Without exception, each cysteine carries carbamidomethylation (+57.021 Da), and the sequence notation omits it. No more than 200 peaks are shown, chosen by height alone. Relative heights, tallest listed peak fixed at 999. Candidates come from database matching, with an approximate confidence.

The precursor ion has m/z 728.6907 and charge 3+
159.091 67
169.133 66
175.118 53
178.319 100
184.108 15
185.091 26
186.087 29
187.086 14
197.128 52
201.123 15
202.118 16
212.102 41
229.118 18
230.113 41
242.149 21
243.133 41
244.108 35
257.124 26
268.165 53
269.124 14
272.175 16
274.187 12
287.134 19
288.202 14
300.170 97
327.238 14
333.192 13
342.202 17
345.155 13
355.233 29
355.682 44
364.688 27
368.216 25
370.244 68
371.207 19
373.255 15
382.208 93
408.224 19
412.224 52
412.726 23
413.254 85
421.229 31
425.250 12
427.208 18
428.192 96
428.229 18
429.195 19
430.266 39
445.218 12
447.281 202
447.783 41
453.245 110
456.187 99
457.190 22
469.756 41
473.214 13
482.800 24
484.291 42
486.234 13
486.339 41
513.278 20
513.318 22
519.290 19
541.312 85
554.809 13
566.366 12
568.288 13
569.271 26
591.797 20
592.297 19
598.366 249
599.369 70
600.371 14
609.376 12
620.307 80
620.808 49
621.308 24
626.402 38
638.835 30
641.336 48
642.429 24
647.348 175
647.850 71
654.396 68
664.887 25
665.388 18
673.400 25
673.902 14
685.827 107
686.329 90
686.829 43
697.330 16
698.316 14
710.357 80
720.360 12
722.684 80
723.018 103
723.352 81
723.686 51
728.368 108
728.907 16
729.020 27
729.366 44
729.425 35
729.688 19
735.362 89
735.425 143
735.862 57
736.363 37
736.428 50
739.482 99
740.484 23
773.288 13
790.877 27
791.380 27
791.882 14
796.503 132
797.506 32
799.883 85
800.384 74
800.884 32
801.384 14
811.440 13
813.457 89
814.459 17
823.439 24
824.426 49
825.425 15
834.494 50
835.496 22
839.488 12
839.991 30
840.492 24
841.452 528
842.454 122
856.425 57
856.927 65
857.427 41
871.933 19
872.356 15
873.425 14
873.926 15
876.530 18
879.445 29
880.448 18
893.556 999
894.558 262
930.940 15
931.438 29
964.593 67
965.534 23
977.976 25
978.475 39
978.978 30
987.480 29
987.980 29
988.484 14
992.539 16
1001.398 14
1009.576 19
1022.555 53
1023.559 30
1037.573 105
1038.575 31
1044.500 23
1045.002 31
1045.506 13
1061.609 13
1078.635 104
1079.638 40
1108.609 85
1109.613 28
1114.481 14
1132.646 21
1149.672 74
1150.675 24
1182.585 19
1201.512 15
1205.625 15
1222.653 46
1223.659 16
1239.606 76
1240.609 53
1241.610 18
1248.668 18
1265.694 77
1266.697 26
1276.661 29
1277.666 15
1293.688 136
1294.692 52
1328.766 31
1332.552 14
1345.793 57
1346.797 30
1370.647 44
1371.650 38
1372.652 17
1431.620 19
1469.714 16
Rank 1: QTGWLEVMGCGMVHPNVLR (0.99)
Molecular formula: C94H150N28O26S3
Calculated monoisotopic mass: 2183.0438 Da
Error: +3.0 ppm
Cleavages seen: 15 of 18
Neutral mass: 2183.050 Da
Marked peaks:
Imm-W: 159.091
y1: 175.118
a2: 202.118
b2-H2O: 212.102
b2: 230.113
b3-H2O: 269.124
b3: 287.134
y2: 288.202
LEV internal: 342.202
TGW internal: 345.155
y6^2: 368.216
y3-NH3: 370.244
a4: 445.218
b4-NH3: 456.187
b4-NH3 M+1: 457.190
b4: 473.214
y4-NH3: 484.291
GWLE internal: 486.234
b5-H2O: 568.288
b5-NH3: 569.271
y10^2: 591.797
y10^2 M+1: 592.297
y5: 598.366
y5 M+1: 599.369
y5 M+2: 600.371
y11^2: 620.307
y11^2 M+1: 620.808
y11^2 M+2: 621.308
y12^2: 685.827
y12^2 M+1: 686.329
y12^2 M+2: 686.829
b6-H2O: 697.330
b6-NH3: 698.316
precursor-H2O^3: 722.684
precursor-H2O^3 M+1: 723.018
precursor-H2O^3 M+2: 723.352
precursor-H2O^3 M+3: 723.686
y13^2: 735.362
y6: 735.425
y13^2 M+1: 735.862
y13^2 M+2: 736.363
y6 M+1: 736.428
y14-H2O^2: 790.877
y14-H2O^2 M+1: 791.380
y14-H2O^2 M+2: 791.882
y14^2: 799.883
y14^2 M+1: 800.384
y14^2 M+2: 800.884
y14^2 M+3: 801.384
y7: 834.494
y7 M+1: 835.496
y15^2: 856.425
y15^2 M+1: 856.927
y15^2 M+2: 857.427
y8: 965.534
y17^2: 977.976
y17^2 M+1: 978.475
y17^2 M+2: 978.978
y9: 1022.555
y9 M+1: 1023.559
y10: 1182.585
b11-H2O: 1201.512
y11: 1239.606
y11 M+1: 1240.609
y11 M+2: 1241.610
b12-H2O: 1332.552
y12: 1370.647
y12 M+1: 1371.650
y12 M+2: 1372.652
b13-H2O: 1431.620
y13: 1469.714

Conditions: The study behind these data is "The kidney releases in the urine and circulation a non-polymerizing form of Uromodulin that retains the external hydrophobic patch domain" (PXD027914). Experimental condition: organism: Homo sapiens; method: Orbitrap Fusion Lumos, trypsin digest, EThcD. The proteins had been digested by trypsin. Fragmentation: HCD.